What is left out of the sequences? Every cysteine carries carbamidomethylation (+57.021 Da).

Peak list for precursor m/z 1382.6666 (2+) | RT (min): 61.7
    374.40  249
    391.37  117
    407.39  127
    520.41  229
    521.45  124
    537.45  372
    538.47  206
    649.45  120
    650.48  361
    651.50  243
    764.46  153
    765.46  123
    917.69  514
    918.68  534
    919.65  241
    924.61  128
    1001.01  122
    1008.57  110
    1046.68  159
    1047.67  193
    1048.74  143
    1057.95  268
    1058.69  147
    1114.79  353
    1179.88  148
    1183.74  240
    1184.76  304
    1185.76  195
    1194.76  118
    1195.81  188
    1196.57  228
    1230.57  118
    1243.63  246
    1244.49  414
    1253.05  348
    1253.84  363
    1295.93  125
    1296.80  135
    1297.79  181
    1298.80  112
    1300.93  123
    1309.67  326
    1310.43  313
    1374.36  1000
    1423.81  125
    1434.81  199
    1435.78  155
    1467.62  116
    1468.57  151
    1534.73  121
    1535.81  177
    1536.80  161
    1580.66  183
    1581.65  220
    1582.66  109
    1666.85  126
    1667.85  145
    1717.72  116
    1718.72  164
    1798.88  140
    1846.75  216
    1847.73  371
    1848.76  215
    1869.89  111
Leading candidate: YDKIEDMAMMTHLHEP(ox)GVLYNLK [0.99]
Modifications: oxidation on P16 | Chemical formula: C122H190N30O37S3 | Monoisotopic mass: 2763.3070 Da | Mass error: +4.2 ppm | Intensity explained: 31% | Source protein: Myosin-8 (MYH8, P13535) | Organism: Homo sapiens | Order not shown by the fragments: Y1-D2, M7-A8, M10-H12, H14-E15, P16-G17
Explained peaks:
y3	374.40
b3	407.39
b4	520.41
y4	537.45
b5	649.45
y5	650.48
b6	764.46
y8	919.65
y17++	1001.01
b17++	1008.57
y18++	1058.69
b19++	1114.79
y20++	1179.88
y10	1185.76
y21++	1243.63
b21++	1253.05
y11	1298.80
b22++	1309.67
y14	1667.85
y15	1798.88

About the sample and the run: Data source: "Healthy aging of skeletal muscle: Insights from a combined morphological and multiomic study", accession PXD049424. The sample was obtained from Homo sapiens. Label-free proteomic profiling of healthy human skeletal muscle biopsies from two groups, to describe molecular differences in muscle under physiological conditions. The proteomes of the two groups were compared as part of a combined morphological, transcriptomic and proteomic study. Recorded for this sample: material: skeletal muscle biopsy; clinical group: healthy (no neuromuscular disorder); extract: whole tissue protein lysate, tryptic digest. The protease used was trypsin. Acquisition: HCD on Orbitrap Fusion Lumos. Fragments were measured at unit resolution, so match them within 0.5 m/z.